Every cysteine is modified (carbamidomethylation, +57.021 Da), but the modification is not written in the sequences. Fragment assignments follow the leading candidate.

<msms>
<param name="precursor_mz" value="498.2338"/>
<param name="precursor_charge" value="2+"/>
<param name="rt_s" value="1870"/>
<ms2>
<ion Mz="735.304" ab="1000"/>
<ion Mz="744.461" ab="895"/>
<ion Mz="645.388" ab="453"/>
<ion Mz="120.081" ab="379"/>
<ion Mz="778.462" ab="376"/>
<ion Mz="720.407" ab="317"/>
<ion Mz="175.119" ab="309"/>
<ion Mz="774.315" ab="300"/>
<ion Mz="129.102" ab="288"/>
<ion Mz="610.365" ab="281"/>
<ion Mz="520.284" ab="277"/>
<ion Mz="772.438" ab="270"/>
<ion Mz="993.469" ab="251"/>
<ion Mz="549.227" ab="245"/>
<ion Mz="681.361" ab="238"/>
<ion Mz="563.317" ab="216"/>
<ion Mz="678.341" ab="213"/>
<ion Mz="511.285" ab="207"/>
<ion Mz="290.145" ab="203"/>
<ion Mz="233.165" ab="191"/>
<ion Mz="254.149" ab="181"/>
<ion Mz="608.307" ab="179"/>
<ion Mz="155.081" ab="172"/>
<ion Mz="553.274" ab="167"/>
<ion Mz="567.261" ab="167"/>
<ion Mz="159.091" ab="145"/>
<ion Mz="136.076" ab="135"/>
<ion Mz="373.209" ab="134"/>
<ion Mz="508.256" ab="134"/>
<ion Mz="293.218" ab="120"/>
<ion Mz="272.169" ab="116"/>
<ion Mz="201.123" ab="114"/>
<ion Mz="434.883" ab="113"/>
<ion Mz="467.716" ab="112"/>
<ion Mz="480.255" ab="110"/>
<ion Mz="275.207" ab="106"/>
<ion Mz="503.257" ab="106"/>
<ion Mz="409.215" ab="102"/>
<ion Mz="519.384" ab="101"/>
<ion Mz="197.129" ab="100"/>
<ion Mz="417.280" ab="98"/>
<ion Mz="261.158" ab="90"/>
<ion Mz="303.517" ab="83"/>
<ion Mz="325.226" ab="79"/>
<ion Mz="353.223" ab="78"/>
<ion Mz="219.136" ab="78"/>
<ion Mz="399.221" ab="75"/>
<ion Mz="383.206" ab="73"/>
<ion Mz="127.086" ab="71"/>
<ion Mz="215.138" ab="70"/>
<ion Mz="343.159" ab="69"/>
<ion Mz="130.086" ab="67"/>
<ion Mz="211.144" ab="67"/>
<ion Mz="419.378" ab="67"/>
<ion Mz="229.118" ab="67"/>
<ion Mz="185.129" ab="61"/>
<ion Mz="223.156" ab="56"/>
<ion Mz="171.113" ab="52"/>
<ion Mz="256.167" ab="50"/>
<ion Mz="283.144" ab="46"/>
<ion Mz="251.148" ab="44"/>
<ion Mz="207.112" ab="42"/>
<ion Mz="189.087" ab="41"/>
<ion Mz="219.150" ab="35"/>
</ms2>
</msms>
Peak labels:
- 175.12: y1
- 290.15: y2
- 549.23: y5
- 735.30: y6
- 261.16: b2
- 233.17: a2
- 120.08: imm F
- 159.09: imm W
Match: LFWSGDDR, fairly high
PTMs: none; Mass error: +2.2 ppm; Bond coverage: 4 of 7; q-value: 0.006; Species: Chlamydomonas reinhardtii; Neutral mass: 994.453 Da; Residues the ladder does not order: L1-F2, S4-D6

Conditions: Source organism: Chlamydomonas reinhardtii. Cells disrupted with glass beads; membrane-enriched pellet solubilized in SDS/Laemmli, stacked in NuPAGE gel, in-gel trypsin digestion; nanoLC-MS/MS on a C18 column with 120-min gradient, Q Exactive HF, label-free. Recorded for this sample: material: cells, membrane-enriched pellet; treatment: control (UV-B blocked); time: 16 h; medium: High Salt Medium. The digest was prepared with trypsin. Spectra were acquired on Q Exactive HF.